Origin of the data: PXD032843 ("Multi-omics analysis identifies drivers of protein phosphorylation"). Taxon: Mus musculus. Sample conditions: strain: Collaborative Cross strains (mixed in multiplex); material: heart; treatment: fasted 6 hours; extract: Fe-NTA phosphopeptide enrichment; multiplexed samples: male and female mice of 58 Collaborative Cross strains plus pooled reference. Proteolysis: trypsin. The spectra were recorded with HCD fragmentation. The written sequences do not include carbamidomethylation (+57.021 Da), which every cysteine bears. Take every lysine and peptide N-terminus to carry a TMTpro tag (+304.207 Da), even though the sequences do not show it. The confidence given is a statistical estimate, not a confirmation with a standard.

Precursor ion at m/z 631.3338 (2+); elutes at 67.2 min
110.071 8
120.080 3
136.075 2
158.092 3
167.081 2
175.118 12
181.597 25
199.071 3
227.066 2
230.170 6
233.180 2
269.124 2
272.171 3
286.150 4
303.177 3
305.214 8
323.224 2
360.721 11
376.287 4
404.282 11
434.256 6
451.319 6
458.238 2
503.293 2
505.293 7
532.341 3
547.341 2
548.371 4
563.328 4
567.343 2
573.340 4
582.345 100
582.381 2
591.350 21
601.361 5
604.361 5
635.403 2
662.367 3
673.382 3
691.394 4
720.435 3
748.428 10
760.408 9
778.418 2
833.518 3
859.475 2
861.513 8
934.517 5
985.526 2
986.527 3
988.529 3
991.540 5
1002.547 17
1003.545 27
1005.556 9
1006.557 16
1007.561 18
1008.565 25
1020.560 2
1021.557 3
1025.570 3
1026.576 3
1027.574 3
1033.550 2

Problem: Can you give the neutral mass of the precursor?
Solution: It comes to 1260.653 Da, via (m/z − 1.00728) × 2.

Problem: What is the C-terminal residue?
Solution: Arginine, written R.

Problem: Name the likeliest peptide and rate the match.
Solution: VGAS(+79.97)FLQR
Assignment confidence: 0.99

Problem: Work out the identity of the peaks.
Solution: 175.12 [y(1)]; 303.18 [y(2)]; 563.33 [y(4)]; 404.28 [b(1)]; 532.34 [b(3)]; 158.09 [y(1)-NH3]; 286.15 [y(2)-NH3]; 760.41 [y(7)-H3PO4]; 601.36 [b(4)-H3PO4]; 748.43 [b(5)-H3PO4]; 861.51 [b(6)-H3PO4]; 376.29 [a(1)]; 582.35 [p-H3PO4 2+]; 120.08 [immonium F]; 305.21 [tag ion]

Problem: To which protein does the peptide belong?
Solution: Aspartate aminotransferase, mitochondrial (Got2, P05202), residues 140 to 147.

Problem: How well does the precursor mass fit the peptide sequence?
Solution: Calc. m/z 631.3349, error -1.7 ppm.